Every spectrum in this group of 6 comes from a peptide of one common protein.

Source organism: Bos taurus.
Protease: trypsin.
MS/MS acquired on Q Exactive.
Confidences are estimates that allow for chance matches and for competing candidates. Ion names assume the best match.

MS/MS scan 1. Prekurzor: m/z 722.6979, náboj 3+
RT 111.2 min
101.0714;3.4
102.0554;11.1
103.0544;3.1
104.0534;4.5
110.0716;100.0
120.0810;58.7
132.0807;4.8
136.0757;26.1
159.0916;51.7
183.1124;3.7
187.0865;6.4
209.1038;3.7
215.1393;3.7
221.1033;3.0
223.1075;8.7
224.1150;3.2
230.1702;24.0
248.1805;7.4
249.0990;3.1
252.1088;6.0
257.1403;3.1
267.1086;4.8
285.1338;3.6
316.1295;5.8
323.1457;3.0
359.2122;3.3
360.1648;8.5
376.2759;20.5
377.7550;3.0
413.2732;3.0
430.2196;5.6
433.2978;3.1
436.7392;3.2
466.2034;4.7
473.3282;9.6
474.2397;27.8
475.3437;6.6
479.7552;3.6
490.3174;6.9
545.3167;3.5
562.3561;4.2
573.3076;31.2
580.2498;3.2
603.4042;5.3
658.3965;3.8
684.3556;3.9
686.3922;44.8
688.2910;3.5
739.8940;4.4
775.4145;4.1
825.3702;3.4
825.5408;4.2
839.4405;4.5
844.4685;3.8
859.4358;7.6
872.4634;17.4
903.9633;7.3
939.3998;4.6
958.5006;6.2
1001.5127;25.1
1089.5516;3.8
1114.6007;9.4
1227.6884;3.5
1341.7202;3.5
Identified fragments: 101.0714 -> imm Q | 102.0554 -> imm E | 110.0716 -> imm H | 120.0810 -> imm F | 159.0916 -> imm W | 209.1038 -> HA internal | 223.1075 -> y2+ | 224.1150 -> NH-CO internal | 230.1702 -> whole tag | 249.0990 -> EH-H2O internal | 252.1088 -> NH internal | 257.1403 -> HF-CO internal | 267.1086 -> EH internal | 285.1338 -> HF internal | 316.1295 -> WE internal | 323.1457 -> NHA internal | 359.2122 -> b1+ | 360.1648 -> y3+ | 466.2034 -> HAQE internal | 474.2397 -> b2+ | 545.3167 -> a3+ | 573.3076 -> b3+ | 658.3965 -> a4+ | 686.3922 -> b4+ | 739.8940 -> b10++ | 775.4145 -> b11++ | 825.3702 -> y7+ | 839.4405 -> b12++ | 872.4634 -> b5+ | 903.9633 -> b13++ | 939.3998 -> y8+ | 1001.5127 -> b6+ | 1114.6007 -> b7+ | 1227.6884 -> b8+ | 1341.7202 -> b9+
Proposed peptides:
- [TMT6plex]-EDVIWELLNHAQEHFG - high

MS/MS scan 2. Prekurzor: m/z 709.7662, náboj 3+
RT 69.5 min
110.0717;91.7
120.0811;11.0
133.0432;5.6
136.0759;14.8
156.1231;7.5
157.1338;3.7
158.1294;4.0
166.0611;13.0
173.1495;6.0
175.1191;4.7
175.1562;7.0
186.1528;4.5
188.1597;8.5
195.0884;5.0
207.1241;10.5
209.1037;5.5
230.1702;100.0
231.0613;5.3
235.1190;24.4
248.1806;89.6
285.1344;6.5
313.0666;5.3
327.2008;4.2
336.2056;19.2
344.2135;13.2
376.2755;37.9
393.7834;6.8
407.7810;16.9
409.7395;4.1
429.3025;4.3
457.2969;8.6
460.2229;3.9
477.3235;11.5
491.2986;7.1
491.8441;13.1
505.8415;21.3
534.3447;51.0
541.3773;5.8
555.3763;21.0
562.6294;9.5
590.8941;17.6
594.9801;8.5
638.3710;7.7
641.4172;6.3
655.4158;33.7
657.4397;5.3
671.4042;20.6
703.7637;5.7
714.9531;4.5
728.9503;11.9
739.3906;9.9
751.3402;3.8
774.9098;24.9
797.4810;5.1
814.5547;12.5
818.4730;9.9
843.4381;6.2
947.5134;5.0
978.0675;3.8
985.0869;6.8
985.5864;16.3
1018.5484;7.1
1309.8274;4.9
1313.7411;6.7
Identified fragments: 110.0717 -> imm H | 120.0811 -> imm F | 195.0884 -> HG internal | 230.1702 -> whole tag | 285.1344 -> FH internal | 327.2008 -> y4-H2O++ | 336.2056 -> y4++ | 344.2135 -> b1+ | 376.2755 -> y1+ | 407.7810 -> b3++ | 409.7395 -> y5++ | 429.3025 -> a2+ | 457.2969 -> b2+ | 477.3235 -> y2+ | 505.8415 -> b5++ | 534.3447 -> y3+ | 555.3763 -> b6++ | 590.8941 -> b7++ | 655.4158 -> b8++ | 671.4042 -> y4+ | 703.7637 -> p-H2O+++ | 728.9503 -> b9++ | 797.4810 -> b10++ | 814.5547 -> b3+ | 818.4730 -> y5+ | 947.5134 -> y6+ | 1018.5484 -> y7+ | 1309.8274 -> b8+ | 1313.7411 -> y10+
Proposed peptides:
- [TMT6plex]-NLK[TMT6plex]PVVAEFHGTK[TMT6plex] - high

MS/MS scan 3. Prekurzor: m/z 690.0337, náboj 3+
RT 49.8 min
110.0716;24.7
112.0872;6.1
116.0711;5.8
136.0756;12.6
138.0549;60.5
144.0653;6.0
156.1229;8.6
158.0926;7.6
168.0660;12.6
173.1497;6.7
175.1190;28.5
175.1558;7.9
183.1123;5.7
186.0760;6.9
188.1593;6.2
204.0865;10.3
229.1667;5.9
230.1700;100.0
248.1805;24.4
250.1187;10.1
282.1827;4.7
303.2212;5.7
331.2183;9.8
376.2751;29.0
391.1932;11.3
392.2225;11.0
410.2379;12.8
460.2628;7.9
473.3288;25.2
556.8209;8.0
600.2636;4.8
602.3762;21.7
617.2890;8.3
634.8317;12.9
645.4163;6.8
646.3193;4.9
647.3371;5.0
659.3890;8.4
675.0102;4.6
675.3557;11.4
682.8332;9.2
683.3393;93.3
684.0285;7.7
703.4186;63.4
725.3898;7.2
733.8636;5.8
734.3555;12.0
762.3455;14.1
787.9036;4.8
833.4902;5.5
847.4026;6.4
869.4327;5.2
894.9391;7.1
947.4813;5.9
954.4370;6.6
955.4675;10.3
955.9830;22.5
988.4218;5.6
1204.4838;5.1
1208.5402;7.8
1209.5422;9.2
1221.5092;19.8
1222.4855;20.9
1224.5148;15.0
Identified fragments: 230.1700 -> whole tag | 303.2212 -> a1+ | 331.2183 -> b1+ | 376.2751 -> y1+ | 460.2628 -> b2+ | 602.3762 -> y3+ | 646.3193 -> b4+ | 683.3393 -> b8++ | 684.0285 -> p-H2O+++ | 703.4186 -> y4+ | 733.8636 -> b9++ | 869.4327 -> y11++
Proposed peptides:
- [TMT6plex]-TEGESC[Carbamidomethyl]K[TMT6plex]N[Deamidated]TPEK[TMT6plex] - high

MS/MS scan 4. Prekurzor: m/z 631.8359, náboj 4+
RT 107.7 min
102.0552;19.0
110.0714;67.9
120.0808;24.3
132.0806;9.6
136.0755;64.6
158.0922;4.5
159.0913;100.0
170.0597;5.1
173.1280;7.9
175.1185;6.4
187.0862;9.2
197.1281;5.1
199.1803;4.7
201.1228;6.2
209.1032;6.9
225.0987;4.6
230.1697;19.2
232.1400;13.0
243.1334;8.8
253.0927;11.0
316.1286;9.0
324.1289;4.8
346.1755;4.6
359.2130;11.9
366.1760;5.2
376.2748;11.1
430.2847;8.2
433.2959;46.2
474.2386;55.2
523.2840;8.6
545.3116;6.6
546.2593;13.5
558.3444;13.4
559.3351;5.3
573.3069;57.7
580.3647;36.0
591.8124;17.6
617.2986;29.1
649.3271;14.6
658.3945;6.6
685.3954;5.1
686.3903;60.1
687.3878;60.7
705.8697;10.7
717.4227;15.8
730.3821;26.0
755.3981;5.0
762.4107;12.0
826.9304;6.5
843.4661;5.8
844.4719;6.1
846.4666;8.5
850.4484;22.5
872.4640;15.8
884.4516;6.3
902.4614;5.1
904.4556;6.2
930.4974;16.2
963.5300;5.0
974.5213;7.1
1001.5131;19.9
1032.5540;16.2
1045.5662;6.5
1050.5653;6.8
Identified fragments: 102.0552 -> imm E | 110.0714 -> imm H | 120.0808 -> imm F | 159.0913 -> imm W | 209.1032 -> HA internal | 225.0987 -> N[Deamidated]H-CO internal | 230.1697 -> whole tag | 243.1334 -> EL internal | 253.0927 -> N[Deamidated]H internal | 316.1286 -> WE internal | 324.1289 -> N[Deamidated]HA internal | 359.2130 -> b1+ | 366.1760 -> LN[Deamidated]H internal | 376.2748 -> y1+ | 433.2959 -> y2+ | 474.2386 -> b2+ | 523.2840 -> y7++ | 545.3116 -> a3+ | 573.3069 -> b3+ | 580.3647 -> y3+ | 591.8124 -> y8++ | 649.3271 -> y9++ | 658.3945 -> a4+ | 686.3903 -> b4+ | 705.8697 -> y10++ | 717.4227 -> y4+ | 762.4107 -> y11++ | 826.9304 -> y12++ | 844.4719 -> a5+ | 846.4666 -> y5+ | 872.4640 -> b5+ | 904.4556 -> b13++ | 974.5213 -> y6+ | 1001.5131 -> b6+ | 1045.5662 -> y7+
Proposed peptides:
- [TMT6plex]-EDVIWELLN[Deamidated]HAQEHFGK[TMT6plex] - high

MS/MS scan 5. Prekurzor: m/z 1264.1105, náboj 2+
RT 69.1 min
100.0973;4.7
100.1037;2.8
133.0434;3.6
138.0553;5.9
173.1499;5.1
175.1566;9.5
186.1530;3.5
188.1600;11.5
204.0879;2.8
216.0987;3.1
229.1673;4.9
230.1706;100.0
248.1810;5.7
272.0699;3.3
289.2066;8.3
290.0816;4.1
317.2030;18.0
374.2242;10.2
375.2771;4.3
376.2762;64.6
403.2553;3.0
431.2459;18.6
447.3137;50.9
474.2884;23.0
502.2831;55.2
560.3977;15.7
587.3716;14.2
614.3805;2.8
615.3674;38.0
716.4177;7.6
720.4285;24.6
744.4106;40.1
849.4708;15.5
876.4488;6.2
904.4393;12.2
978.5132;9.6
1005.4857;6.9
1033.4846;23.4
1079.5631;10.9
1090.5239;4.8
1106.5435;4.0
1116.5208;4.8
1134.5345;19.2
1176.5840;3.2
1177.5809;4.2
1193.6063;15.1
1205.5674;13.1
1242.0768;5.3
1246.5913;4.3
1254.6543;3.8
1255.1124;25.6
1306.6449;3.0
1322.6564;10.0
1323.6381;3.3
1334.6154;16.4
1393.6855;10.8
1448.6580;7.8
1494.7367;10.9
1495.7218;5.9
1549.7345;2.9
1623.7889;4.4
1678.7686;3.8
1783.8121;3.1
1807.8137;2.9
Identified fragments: 133.0434 -> imm C(cam) | 216.0987 -> NT internal | 230.1706 -> whole tag | 272.0699 -> EC[Carbamidomethyl]-H2O internal | 289.2066 -> a1+ | 290.0816 -> EC[Carbamidomethyl] internal | 317.2030 -> b1+ | 374.2242 -> b2+ | 376.2762 -> y1+ | 403.2553 -> a3+ | 431.2459 -> b3+ | 447.3137 -> y2+ | 474.2884 -> a4+ | 502.2831 -> b4+ | 560.3977 -> y3+ | 587.3716 -> a5+ | 615.3674 -> b5+ | 716.4177 -> a6+ | 720.4285 -> y4+ | 744.4106 -> b6+ | 849.4708 -> y5+ | 876.4488 -> a7+ | 904.4393 -> b7+ | 978.5132 -> y6+ | 1005.4857 -> a8+ | 1033.4846 -> b8+ | 1079.5631 -> y7+ | 1106.5435 -> a9+ | 1116.5208 -> b9-H2O+ | 1134.5345 -> b9+ | 1176.5840 -> y8-NH3+ | 1177.5809 -> a10+ | 1193.6063 -> y8+ | 1205.5674 -> b10+ | 1255.1124 -> p-H2O++ | 1322.6564 -> y9+ | 1334.6154 -> b11+ | 1393.6855 -> y10+ | 1448.6580 -> b12+ | 1494.7367 -> y11+ | 1623.7889 -> y12+ | 1783.8121 -> y13+
Proposed peptides:
- [TMT6plex]-SGGAIEC[Carbamidomethyl]ETAENTEEC[Carbamidomethyl]IAK[TMT6plex] - high

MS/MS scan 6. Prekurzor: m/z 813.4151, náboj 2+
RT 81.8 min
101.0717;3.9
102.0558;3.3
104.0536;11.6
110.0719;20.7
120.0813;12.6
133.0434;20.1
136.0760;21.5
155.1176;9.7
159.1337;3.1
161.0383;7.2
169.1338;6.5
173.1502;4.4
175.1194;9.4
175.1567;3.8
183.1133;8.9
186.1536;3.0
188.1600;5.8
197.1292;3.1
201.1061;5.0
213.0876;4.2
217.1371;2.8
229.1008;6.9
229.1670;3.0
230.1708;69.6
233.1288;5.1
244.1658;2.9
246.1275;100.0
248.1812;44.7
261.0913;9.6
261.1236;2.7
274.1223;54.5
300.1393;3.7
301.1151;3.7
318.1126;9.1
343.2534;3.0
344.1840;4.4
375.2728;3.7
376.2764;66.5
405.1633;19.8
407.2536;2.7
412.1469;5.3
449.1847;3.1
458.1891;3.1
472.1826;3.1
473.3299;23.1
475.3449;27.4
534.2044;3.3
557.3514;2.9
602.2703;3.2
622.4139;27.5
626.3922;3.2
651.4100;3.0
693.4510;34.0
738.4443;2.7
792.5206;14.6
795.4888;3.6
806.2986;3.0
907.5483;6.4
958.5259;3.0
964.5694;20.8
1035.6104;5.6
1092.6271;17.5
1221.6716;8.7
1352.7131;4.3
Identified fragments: 102.0558 -> imm E | 104.0536 -> imm M | 120.0813 -> imm F | 133.0434 -> a1+ | 230.1708 -> whole tag | 246.1275 -> a2+ | 261.0913 -> ME internal | 274.1223 -> b2+ | 301.1151 -> GAGD internal | 318.1126 -> MEG internal | 376.2764 -> y1+ | 405.1633 -> b3+ | 475.3449 -> y2+ | 534.2044 -> b4+ | 622.4139 -> y3+ | 693.4510 -> y4+ | 792.5206 -> y5+ | 907.5483 -> y6+ | 964.5694 -> y7+ | 1035.6104 -> y8+ | 1092.6271 -> y9+ | 1221.6716 -> y10+ | 1352.7131 -> y11+
Proposed peptides:
- C[Carbamidomethyl]LMEGAGDVAFVK[TMT6plex] - high

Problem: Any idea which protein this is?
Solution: Serotransferrin (TF, Q29443).

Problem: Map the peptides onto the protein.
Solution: NLKPVVAEFHGTK (94-106), CLMEGAGDVAFVK (217-229), EDVIWELLNHAQEHFG (283-298), EDVIWELLNHAQEHFGK (283-299), SGGAIECETAENTEECIAK (384-402), TEGESCKNTPEK (436-447).

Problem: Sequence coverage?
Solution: They cover 74 of 704 residues (11%).